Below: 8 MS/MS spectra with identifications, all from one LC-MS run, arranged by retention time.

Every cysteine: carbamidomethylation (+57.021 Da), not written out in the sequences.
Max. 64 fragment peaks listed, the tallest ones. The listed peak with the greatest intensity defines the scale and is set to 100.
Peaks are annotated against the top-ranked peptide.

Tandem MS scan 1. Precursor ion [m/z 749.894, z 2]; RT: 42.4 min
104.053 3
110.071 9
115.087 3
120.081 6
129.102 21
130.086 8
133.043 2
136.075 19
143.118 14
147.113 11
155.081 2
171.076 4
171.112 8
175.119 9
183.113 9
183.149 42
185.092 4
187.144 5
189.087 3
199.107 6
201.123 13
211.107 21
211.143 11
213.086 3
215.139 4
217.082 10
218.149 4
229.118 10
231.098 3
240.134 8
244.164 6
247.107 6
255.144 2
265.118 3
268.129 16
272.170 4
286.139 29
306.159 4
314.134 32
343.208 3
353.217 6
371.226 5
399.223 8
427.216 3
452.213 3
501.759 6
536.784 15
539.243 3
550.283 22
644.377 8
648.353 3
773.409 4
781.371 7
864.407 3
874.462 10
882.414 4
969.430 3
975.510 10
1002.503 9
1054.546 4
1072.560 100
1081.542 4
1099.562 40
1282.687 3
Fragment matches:
| m/z | ion |
|---|---|
| 175.119 | y(1) +R |
| 272.170 | y(2) +P |
| 343.208 | y(3) +A |
| 644.377 | y(6) +TSI |
| 773.409 | y(7) +E |
| 874.462 | y(8) +T |
| 975.510 | y(9) +T |
| 1072.560 | y(10) +P |
| 536.784 | y(10)^2 |
| 1282.687 | y(12) +PI |
| 217.082 | b(2) +TD |
| 314.134 | b(3) +P |
| 427.216 | b(4) +I |
| 255.144 | y(2)-NH3 |
| 1054.546 | y(10)-H2O |
| 189.087 | a(2) |
| 286.139 | a(3) |
| 399.223 | a(4) |
Candidate sequences:
* TDPIPTTETSIAPR: 90%
Molecular formula: C64H107N17O24; Calculated monoisotopic mass: 1497.7675 Da; Precursor neutral mass: 1497.773 Da

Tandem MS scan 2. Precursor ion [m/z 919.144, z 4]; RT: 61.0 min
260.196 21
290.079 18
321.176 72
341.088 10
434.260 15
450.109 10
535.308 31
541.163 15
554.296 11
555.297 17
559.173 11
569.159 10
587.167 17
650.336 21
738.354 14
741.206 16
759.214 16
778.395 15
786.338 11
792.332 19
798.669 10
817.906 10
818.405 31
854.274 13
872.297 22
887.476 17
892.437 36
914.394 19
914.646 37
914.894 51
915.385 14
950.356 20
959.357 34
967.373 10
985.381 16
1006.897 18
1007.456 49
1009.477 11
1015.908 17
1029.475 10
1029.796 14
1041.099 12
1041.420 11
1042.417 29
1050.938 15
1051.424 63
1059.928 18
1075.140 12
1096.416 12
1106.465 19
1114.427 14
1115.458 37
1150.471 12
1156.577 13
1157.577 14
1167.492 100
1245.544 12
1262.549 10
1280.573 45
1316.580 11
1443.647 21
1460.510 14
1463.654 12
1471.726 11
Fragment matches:
| m/z | ion |
|---|---|
| 321.176 | y(3) +SSK |
| 434.260 | y(4) +I |
| 1007.456 | y(9) |
| 1167.492 | y(10) +C |
| 1280.573 | y(11) +I |
| 1443.647 | y(12) +Y |
| 738.354 | y(19)^3 |
| 1029.475 | y(27)^3 |
| 1075.140 | y(28)^3 +H |
| 290.079 | b(2) +EC |
| 450.109 | b(3) +C |
| 587.167 | b(4) +H |
| 759.214 | b(6) +GD |
| 872.297 | b(7) +L |
| 985.381 | b(8) +L |
| 1114.427 | b(9) +E |
| 1460.510 | b(12) +CAD |
| 959.357 | b(16)^2 |
| 1015.908 | b(17)^2 +L |
| 1051.424 | b(18)^2 +A |
| 1115.458 | b(19)^2 +K |
| 1150.471 | y(10)-NH3 |
| 1262.549 | y(11)-H2O |
| 569.159 | b(4)-H2O |
| 741.206 | b(6)-H2O |
| 967.373 | b(8)-H2O |
| 1096.416 | b(9)-H2O |
| 950.356 | b(16)-H2O^2 |
| 1006.897 | b(17)-H2O^2 |
| 1042.417 | b(18)-H2O^2 |
| 1106.465 | b(19)-H2O^2 |
| 559.173 | a(4) |
| 914.394 | precursor-H2O^4 |
| 914.646 | precursor-NH3^4 |
| 914.894 | precursor-NH3^4 iso1 |
Candidate sequences:
* ECCHGDLLECADDRADLAKYICENQDSISSK with an M+1 precursor: 90%
Molecular formula: C147H234N44O58S4; Calculated monoisotopic mass: 3671.5596 Da; Precursor neutral mass: 3672.547 Da (M+1 peak)

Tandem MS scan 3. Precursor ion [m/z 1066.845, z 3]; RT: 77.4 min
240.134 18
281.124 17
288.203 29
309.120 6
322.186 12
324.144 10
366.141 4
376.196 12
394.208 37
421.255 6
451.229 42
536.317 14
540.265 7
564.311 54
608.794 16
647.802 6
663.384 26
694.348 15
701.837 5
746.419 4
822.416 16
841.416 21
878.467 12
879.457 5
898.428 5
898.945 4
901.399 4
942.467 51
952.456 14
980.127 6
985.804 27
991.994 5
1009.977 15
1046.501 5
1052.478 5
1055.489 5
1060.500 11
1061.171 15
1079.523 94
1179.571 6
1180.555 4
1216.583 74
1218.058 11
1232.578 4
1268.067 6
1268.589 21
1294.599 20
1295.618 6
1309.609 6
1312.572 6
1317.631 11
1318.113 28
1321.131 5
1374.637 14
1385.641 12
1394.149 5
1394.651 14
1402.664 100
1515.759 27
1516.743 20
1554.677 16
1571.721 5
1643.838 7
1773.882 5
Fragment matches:
| m/z | ion |
|---|---|
| 288.203 | y(2) +LR |
| 694.348 | y(5) +YNE |
| 841.416 | y(6) +F |
| 942.467 | y(7) +T |
| 1079.523 | y(8) +H |
| 540.265 | y(8)^2 |
| 1216.583 | y(9) +H |
| 608.794 | y(9)^2 |
| 1402.664 | y(10) +W |
| 701.837 | y(10)^2 |
| 1515.759 | y(11) +I |
| 1643.838 | y(12) +K |
| 822.416 | y(12)^2 |
| 952.456 | y(14)^2 +ME |
| 1009.977 | y(15)^2 +D |
| 1268.067 | y(19)^2 |
| 985.804 | y(23)^3 |
| 663.384 | b(6) |
| 878.467 | b(8) +TN |
| 1179.571 | b(10) +WD |
| 1294.599 | b(11) +D |
| 647.802 | b(11)^2 |
| 1554.677 | b(13) +ME |
| 898.428 | b(15)^2 +KI |
| 1385.641 | y(10)-NH3 |
| 746.419 | b(7)-H2O |
| 1060.500 | precursor-H2O^3 |
| 324.144 | internal WH |
| 421.255 | internal HGII |
Candidate sequences:
* IEHGIITNWDDMEKIWHHTFYNELR with an M+1 precursor: 90%
Molecular formula: C146H209N39O41S; Calculated monoisotopic mass: 3196.5189 Da; Precursor neutral mass: 3197.513 Da (M+1 peak)

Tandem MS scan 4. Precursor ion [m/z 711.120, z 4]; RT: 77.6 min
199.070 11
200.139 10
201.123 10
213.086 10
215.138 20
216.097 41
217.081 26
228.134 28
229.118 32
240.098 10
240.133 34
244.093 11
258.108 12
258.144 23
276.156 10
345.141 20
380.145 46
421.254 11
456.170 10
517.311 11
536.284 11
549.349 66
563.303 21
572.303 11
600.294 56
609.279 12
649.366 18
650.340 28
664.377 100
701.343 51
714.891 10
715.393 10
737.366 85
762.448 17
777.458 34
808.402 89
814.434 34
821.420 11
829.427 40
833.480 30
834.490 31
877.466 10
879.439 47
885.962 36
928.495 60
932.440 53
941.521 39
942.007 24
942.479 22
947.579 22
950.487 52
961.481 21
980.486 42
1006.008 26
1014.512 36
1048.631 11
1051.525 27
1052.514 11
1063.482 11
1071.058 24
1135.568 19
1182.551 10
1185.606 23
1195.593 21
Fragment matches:
| m/z | ion |
|---|---|
| 421.254 | y(3) +VRF |
| 549.349 | y(4) +K |
| 664.377 | y(5) +D |
| 777.458 | y(6) +I |
| 563.303 | y(9)^2 +ANY |
| 714.891 | y(11)^2 +RF |
| 829.427 | y(13)^2 +ND |
| 885.962 | y(14)^2 +L |
| 950.487 | y(15)^2 +E |
| 1014.512 | y(16)^2 +Q |
| 1071.058 | y(17)^2 +L |
| 1135.568 | y(18)^2 +E |
| 216.097 | b(2) +TN |
| 345.141 | b(3) +E |
| 572.303 | b(5) +KV |
| 701.343 | b(6) +E |
| 814.434 | b(7) +L |
| 942.479 | b(8) +Q |
| 877.466 | y(14)-NH3^2 |
| 1006.008 | y(16)-NH3^2 |
| 199.070 | b(2)-NH3 |
| 715.393 | y(11)^2 iso1 |
Candidate sequences:
* TNEKVELQELNDRFANYIDKVRF: 99%
Molecular formula: C126H197N35O40; Calculated monoisotopic mass: 2840.4457 Da; Precursor neutral mass: 2840.451 Da

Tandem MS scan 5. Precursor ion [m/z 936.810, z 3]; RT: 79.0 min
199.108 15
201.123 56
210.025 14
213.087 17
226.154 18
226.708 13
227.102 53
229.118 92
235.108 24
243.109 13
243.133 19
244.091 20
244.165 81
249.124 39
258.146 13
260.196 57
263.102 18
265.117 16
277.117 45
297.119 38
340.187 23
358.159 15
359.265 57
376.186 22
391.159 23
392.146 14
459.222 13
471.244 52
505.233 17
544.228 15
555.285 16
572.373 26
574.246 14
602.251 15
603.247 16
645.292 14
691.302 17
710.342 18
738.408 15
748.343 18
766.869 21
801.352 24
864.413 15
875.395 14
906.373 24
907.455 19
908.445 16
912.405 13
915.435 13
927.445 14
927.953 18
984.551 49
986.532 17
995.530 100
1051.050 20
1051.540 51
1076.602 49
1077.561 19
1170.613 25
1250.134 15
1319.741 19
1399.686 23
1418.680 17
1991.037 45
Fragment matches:
| m/z | ion |
|---|---|
| 260.196 | y(2) +LK |
| 359.265 | y(3) +V |
| 572.373 | y(5) +NV |
| 1076.602 | y(9) |
| 995.530 | y(17)^2 |
| 229.118 | b(2) +LD |
| 376.186 | b(3) +F |
| 505.233 | b(4) +E |
| 915.435 | b(8) |
| 986.532 | y(17)-H2O^2 |
| 1051.050 | y(18)-NH3^2 |
| 602.251 | b(5)-NH3 |
| 801.352 | b(7)-NH3 |
| 201.123 | a(2) |
| 391.159 | internal FEN |
| 392.146 | internal DFE |
| 544.228 | internal PTESE |
Candidate sequences:
* LDFENAQPTESEKEIYNQVNVVLK with an M+1 precursor: 85%
Molecular formula: C124H195N31O43; Calculated monoisotopic mass: 2806.4025 Da; Precursor neutral mass: 2807.408 Da (M+1 peak)

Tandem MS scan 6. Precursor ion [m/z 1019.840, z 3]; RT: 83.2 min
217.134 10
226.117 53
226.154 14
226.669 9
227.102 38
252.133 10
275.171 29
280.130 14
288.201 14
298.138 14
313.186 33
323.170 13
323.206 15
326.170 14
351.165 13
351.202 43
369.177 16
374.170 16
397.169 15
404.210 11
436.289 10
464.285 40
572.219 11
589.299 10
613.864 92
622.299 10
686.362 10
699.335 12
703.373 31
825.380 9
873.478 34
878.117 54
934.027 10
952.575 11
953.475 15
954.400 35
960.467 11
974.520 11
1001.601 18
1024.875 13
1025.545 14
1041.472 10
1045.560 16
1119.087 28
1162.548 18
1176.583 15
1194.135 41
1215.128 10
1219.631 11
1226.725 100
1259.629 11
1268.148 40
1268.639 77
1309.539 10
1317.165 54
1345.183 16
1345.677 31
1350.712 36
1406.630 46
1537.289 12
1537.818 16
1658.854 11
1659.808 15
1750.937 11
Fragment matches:
| m/z | ion |
|---|---|
| 275.171 | y(3) +AGK |
| 404.210 | y(4) +E |
| 703.373 | y(6) +WL |
| 873.478 | y(8) +GI |
| 1226.725 | y(11) +PKK |
| 613.864 | y(11)^2 |
| 1658.854 | y(15) |
| 1219.631 | y(22)^2 |
| 1268.148 | y(23)^2 +P |
| 1345.183 | y(25)^2 +GP |
| 298.138 | b(3) +EAP |
| 369.177 | b(4) +A |
| 686.362 | y(6)-NH3 |
| 1259.629 | y(23)-NH3^2 |
| 280.130 | b(3)-H2O |
| 351.165 | b(4)-H2O |
| 226.117 | internal PAG |
| 252.133 | internal GPP |
| 323.170 | internal PAGP |
| 397.169 | internal PPSD |
| 1345.677 | y(25)^2 iso1 |
Candidate sequences:
* EAPAGPPSDFGLFLSDDDPKKGIWLEAGK: 90%
Molecular formula: C140H209N33O44; Calculated monoisotopic mass: 3056.5131 Da; Precursor neutral mass: 3056.498 Da

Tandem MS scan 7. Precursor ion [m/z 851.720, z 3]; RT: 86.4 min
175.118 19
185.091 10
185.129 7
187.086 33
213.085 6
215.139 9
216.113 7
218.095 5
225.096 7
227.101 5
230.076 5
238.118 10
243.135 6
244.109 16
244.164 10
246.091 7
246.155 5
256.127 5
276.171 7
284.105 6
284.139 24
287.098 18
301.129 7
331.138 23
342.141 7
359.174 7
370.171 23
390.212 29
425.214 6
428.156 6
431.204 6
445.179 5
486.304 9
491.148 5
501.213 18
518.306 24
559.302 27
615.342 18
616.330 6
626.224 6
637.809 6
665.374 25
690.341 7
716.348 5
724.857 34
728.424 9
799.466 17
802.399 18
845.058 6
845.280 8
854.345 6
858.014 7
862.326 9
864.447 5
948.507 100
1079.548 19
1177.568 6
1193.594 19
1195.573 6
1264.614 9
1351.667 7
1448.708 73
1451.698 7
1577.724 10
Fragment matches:
| m/z | ion |
|---|---|
| 390.212 | y(3) +GWK |
| 518.306 | y(4) +K |
| 665.374 | y(5) +F |
| 948.507 | y(7) +PW |
| 1079.548 | y(8) +M |
| 1193.594 | y(9) +N |
| 1264.614 | y(10) +A |
| 1351.667 | y(11) +S |
| 1448.708 | y(12) +P |
| 724.857 | y(12)^2 |
| 331.138 | b(3) +SGW |
| 445.179 | b(4) +N |
| 716.348 | y(12)-NH3^2 |
| 428.156 | b(4)-NH3 |
| 845.280 | b(8)-NH3 |
| 185.091 | internal PS |
| 215.139 | internal LE-CO |
| 216.113 | internal GW-CO |
| 218.095 | internal NM-CO |
| 227.101 | internal EP |
| 230.076 | internal DN |
| 238.118 | internal PSA-H2O |
| 243.135 | internal LE |
| 244.109 | internal GW |
| 246.091 | internal NM |
| 256.127 | internal PSA |
| 276.171 | internal FK |
| 284.139 | internal PW |
| 287.098 | internal NGD |
| 301.129 | internal WN |
| 359.174 | internal NML |
| 370.171 | internal PSAN |
| 431.204 | internal PWF |
| 501.213 | internal PSANM |
| 559.302 | internal PWFK |
| 802.399 | internal PWFKGW |
Candidate sequences:
* SGWNGDNMLEPSANMPWFKGWK with an M+1 precursor: 90%
Molecular formula: C116H162N30O32S2; Calculated monoisotopic mass: 2551.1413 Da; Precursor neutral mass: 2552.138 Da (M+1 peak)

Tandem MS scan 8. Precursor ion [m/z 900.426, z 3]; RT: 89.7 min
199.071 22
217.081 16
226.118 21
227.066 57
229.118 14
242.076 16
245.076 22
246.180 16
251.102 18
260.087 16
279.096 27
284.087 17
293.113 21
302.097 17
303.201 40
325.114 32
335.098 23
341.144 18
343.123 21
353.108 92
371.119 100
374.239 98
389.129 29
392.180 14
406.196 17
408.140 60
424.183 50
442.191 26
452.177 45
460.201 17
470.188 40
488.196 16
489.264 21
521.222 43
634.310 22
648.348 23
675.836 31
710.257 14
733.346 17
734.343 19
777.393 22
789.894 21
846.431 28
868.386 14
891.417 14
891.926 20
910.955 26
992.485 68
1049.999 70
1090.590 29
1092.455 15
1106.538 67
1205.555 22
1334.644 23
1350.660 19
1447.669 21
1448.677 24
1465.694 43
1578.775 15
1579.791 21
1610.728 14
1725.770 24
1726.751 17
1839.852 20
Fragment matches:
| m/z | ion |
|---|---|
| 246.180 | y(2) +VK |
| 303.201 | y(3) +G |
| 374.239 | y(4) +A |
| 489.264 | y(5) +D |
| 1350.660 | y(12) |
| 675.836 | y(12)^2 |
| 1465.694 | y(13) +D |
| 733.346 | y(13)^2 |
| 1578.775 | y(14) +I |
| 789.894 | y(14)^2 |
| 846.431 | y(15)^2 +L |
| 910.955 | y(16)^2 +E |
| 992.485 | y(17)^2 +Y |
| 1049.999 | y(18)^2 +D |
| 1106.538 | y(19)^2 +I |
| 245.076 | b(2) +ED |
| 302.097 | b(3) +G |
| 389.129 | b(4) +S |
| 488.196 | b(5) +V |
| 1447.669 | y(13)-H2O |
| 227.066 | b(2)-H2O |
| 284.087 | b(3)-H2O |
| 371.119 | b(4)-H2O |
| 470.188 | b(5)-H2O |
| 217.081 | a(2) |
| 460.201 | a(5) |
| 229.118 | internal ID |
| 242.076 | internal DGS-H2O |
| 251.102 | internal DY-CO |
| 260.087 | internal DGS |
| 279.096 | internal DY |
| 293.113 | internal YE |
| 392.180 | internal IDY |
| 406.196 | internal YEL |
| 408.140 | internal DYE |
| 521.222 | internal IDYE |
| 1448.677 | y(13)-H2O iso1 |
| 1579.791 | y(14) iso1 |
Candidate sequences:
* EDGSVIDYELIDQDARDLYDAGVK: 99%
Molecular formula: C116H179N29O45; Calculated monoisotopic mass: 2698.2610 Da; Precursor neutral mass: 2698.256 Da

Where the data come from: Source species: Homo sapiens. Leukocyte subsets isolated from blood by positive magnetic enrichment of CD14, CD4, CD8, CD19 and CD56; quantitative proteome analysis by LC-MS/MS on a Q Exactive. Recorded for this sample: clinical group: rheumatoid arthritis; material: CD4+ T cells; method: LC-MS/MS Q Exactive. Precursors were fragmented using HCD.